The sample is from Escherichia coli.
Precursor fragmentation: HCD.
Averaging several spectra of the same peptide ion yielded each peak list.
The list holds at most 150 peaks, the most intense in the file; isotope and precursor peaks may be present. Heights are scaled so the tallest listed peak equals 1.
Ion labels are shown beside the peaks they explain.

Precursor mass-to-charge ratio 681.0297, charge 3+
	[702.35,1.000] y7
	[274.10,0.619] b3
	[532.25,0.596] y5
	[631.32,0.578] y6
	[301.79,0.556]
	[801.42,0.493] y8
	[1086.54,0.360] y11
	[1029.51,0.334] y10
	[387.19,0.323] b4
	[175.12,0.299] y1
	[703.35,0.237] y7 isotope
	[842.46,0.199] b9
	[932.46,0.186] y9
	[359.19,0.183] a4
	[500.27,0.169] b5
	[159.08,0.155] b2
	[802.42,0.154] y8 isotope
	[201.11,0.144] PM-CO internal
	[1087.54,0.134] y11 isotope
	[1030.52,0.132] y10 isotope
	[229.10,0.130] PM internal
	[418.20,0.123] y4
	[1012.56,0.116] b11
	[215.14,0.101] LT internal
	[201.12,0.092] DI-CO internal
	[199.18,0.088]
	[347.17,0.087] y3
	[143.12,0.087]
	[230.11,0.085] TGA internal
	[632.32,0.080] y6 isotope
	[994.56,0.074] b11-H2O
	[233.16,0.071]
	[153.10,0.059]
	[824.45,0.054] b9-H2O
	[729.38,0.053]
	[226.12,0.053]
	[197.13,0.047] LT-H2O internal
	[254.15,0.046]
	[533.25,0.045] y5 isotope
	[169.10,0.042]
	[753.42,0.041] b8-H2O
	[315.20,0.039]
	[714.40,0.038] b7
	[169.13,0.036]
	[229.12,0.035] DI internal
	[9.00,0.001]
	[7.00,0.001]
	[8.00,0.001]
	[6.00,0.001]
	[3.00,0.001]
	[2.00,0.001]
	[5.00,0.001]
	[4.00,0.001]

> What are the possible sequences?
TGDIILTGALGPMVAVNAGDR
Reliability: 0.99
Runners-up: none in contention